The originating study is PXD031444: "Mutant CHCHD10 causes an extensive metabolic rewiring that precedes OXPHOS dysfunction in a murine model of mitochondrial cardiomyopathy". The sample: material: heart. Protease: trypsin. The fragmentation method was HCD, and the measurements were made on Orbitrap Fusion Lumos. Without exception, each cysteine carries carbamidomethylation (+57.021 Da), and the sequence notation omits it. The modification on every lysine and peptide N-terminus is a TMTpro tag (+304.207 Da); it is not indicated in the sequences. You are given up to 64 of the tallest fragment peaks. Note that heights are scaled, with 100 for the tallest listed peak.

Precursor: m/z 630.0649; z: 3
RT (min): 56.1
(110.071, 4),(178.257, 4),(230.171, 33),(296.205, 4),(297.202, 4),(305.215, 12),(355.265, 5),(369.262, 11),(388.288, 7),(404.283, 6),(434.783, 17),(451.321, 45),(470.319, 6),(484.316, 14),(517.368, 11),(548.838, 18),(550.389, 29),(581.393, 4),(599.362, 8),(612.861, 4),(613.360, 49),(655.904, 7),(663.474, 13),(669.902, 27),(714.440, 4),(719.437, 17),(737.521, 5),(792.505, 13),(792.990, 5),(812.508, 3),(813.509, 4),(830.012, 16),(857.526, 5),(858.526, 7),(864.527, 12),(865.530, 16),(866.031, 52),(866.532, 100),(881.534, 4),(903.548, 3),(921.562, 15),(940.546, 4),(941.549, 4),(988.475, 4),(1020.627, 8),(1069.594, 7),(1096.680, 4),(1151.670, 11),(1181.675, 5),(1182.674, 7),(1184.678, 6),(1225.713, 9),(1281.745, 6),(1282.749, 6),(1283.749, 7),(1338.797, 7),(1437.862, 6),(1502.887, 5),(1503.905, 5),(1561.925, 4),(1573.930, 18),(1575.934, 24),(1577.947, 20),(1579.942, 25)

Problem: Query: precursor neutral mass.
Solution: Using (m/z − 1.00728) × 3, the mass is 1887.173 Da.

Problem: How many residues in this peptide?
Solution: The peptide is 8 residues long.

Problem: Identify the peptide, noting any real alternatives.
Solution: KMVEEIVK (99%)

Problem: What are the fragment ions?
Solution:
mz,ion
451.32,y1 +K
550.39,y2 +V
663.47,y3 +I
921.56,y5 +EE
1020.63,y6 +V
1151.67,y7 +M
737.52,b1 +K
369.26,b1^2
434.78,b2^2 +M
484.32,b3^2 +V
1096.68,b4 +E
548.84,b4^2
1225.71,b5 +E
613.36,b5^2
1338.80,b6 +I
669.90,b6^2
1437.86,b7 +V
719.44,b7^2
903.55,y5-H2O
305.22,cleaved tag

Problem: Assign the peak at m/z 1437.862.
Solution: The ion at m/z 1437.862 is b7, corresponding to the first 7 residues (KMVEEIV), charge 1+.

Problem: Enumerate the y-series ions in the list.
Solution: y1, y2, y3, y5, y6 and y7.

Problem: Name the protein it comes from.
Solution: Fibrinogen gamma chain (Fgg, Q8VCM7), residues 113 to 120.

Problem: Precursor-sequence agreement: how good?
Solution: Against the calculated m/z of 630.0634, the error is +2.3 ppm.